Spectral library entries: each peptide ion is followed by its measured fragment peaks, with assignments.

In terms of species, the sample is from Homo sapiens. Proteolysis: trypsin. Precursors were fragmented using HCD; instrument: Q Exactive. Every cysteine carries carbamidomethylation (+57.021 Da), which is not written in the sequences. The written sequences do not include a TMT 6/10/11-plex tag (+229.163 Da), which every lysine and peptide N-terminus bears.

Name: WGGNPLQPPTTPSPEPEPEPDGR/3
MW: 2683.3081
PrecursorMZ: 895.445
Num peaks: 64
136.076 4
143.118 5
167.118 4 internal-PP-CO
170.015 4
175.119 9 y1
178.187 99
178.194 15
181.097 5 internal-PT-H2O
183.149 5
185.092 5 internal-PS
195.112 4 internal-PP
199.108 13 internal-PT
227.103 15 internal-PE
230.170 21 tag ion
232.141 38 y2
248.181 4
254.150 8
278.150 4 internal-PPT-H2O
282.145 4 internal-PSP
296.161 5 internal-PPT
353.183 8
369.177 9
369.213 5
377.197 5
379.198 8
397.208 10 internal-PPTT
411.190 5 internal-PSPE
416.251 7 b1
438.457 5
444.221 19 y4
473.273 5 b2
499.222 8
508.487 4
524.274 5
530.293 10 b3
599.310 4
616.342 17 a4
631.323 5
635.282 4
644.337 100 b4
670.316 23 y6
733.597 4
741.388 10 b5
826.481 19 a6
851.900 6 y16++
852.402 14
854.475 22 b6
871.500 13
877.784 7
954.540 11 a7
975.552 5
982.533 26 b7
1122.510 13 y10
1137.526 6
1209.540 6 y11
1306.592 23 y12
1307.300 4
1373.391 4
1490.688 4 y14-H2O
1605.750 5 y15
1606.740 5 y15 isotope
1650.618 4
1703.790 4
1924.309 6
Match probability: 0.99

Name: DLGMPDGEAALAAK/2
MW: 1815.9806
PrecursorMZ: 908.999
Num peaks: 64
144.081 13
171.092 9
173.150 4
175.119 6
178.184 15
178.191 43
182.060 4
186.153 5
188.160 5
193.061 8
230.170 64 tag ion
230.177 6
254.699 4
256.165 4 internal-AAL
261.634 5
270.109 4 internal-PDG
273.213 12
329.146 6 internal-GEAA
345.198 75 b1
371.156 7
376.277 38 y1
381.143 5
399.152 21 internal-PDGE
430.288 17 a2
447.314 42 y2
458.282 29 b2
470.190 9 internal-PDGEA
487.309 6 a3
513.231 6
515.304 100 b3
518.352 45 y3
523.214 6
541.226 14 internal-PDGEAA
570.347 10
618.349 65 a4
631.436 26 y4
646.345 64 b4
654.311 5
702.473 20 y5
725.349 6
743.396 6 b5
773.511 18 y6
858.425 37 b6
876.973 7
899.993 5 prec-H2O++
902.556 5 y7
915.447 6 b7
959.575 38 y8
1044.489 28 b8
1051.912 4
1115.526 21 b9
1171.655 45 y10
1185.589 6
1186.564 22 b10
1281.924 4
1299.647 12 b11
1302.699 6 y11
1359.716 7 y12
1370.692 5 b12
1462.708 5
1472.802 5 y13
1612.913 5
1658.864 7
1662.869 10
Match probability: 0.99